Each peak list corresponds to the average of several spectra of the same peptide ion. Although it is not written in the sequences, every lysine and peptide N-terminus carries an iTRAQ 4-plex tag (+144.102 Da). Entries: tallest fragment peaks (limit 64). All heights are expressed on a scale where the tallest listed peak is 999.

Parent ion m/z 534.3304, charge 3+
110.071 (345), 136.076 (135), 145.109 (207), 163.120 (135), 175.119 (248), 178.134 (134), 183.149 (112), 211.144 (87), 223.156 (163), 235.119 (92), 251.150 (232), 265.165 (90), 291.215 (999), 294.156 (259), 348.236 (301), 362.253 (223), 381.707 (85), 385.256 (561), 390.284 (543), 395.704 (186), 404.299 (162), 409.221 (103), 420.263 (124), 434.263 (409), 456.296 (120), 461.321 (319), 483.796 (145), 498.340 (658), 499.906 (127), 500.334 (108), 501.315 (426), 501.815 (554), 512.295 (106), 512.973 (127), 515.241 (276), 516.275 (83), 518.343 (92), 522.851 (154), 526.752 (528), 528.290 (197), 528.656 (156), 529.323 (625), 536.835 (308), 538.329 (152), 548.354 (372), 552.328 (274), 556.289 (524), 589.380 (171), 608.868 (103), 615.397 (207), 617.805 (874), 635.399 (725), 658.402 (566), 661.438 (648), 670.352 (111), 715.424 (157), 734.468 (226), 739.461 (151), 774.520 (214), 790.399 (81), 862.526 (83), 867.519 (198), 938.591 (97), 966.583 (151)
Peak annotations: 175.119 y1, 385.256 y3, 498.340 y4, 635.399 y5, 734.468 y6, 862.526 y7, 536.835 y9^2+, 529.323 b3, 265.165 b3^2+, 739.461 b5, 867.519 b6, 434.263 b6^2+, 966.583 b7, 483.796 b7^2+, 552.328 b8^2+, 608.868 b9^2+, 512.295 b3-NH3, 938.591 a7, 528.656 p-NH3^3+, 110.071 Imm-H, 145.109 whole tag
Proposed sequence: LRDPLQVHLPLR
ID confidence: near certain
Alternatives: none
Mods: only the fixed ones; Calculated mass: 1599.9695 Da; Explained intensity: 34%; Bond coverage: 7 of 11; Stretches of unproven order: L1-D3, P4-L5, P10-L11

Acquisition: Source organism: Plasmodium falciparum. Spectra were acquired by HCD fragmentation.